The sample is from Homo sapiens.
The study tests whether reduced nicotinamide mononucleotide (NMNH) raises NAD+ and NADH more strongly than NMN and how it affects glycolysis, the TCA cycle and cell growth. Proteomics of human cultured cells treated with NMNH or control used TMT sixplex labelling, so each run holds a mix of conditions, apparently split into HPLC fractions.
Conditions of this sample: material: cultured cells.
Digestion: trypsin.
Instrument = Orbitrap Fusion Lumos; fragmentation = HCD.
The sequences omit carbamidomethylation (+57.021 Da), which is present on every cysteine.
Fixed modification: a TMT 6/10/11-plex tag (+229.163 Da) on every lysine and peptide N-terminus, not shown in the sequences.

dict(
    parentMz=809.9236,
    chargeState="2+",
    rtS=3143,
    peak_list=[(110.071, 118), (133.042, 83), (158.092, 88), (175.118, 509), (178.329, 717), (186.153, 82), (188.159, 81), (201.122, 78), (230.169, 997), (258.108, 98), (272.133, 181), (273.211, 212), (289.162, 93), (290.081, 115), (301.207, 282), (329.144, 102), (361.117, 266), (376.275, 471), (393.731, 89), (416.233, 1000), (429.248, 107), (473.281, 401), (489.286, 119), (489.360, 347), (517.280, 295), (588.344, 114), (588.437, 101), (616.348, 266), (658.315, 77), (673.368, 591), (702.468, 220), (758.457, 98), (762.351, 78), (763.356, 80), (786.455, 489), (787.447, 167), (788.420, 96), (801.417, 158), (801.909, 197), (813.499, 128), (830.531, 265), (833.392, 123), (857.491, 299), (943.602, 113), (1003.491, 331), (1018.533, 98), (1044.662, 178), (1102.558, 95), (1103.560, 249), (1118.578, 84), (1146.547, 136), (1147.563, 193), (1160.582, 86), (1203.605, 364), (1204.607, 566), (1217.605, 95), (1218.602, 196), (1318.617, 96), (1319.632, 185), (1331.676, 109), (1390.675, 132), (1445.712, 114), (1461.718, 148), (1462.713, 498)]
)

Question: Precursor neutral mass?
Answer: 1617.833 Da = 2 × (m/z − 1.00728).

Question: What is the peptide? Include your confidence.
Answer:
* ADTVGLACEAINR (confidence 99%)

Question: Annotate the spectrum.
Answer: immonium C(cam) at 133.04; y1-NH3 at 158.09; y1 at 175.12; internal TV at 201.12; tag ion at 230.17; y2-NH3 at 272.13; a1 at 273.21; y2 at 289.16; internal CE at 290.08; b1 at 301.21; internal ACE at 361.12; b2 at 416.23; y4 at 473.28; a3 at 489.29; b3 at 517.28; b4 at 616.35; b5 at 673.37; a6 at 758.46; y6 at 762.35; b6 at 786.46; prec-NH3(2+) at 801.42; y7 at 833.39; b7 at 857.49; y9 at 1003.49; y10 at 1102.56; b9 at 1146.55; y11 at 1203.61; b10 at 1217.61; y12 at 1318.62

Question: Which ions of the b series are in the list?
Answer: b1, b2, b3, b4, b5, b6, b7, b9 and b10.

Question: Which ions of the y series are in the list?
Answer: y1, y2, y4, y6, y7, y9, y10, y11 and y12.

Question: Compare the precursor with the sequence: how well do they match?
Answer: The calculated m/z equals 809.9246; accordingly, the error equals -1.3 ppm.

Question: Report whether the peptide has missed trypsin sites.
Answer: No missed sites.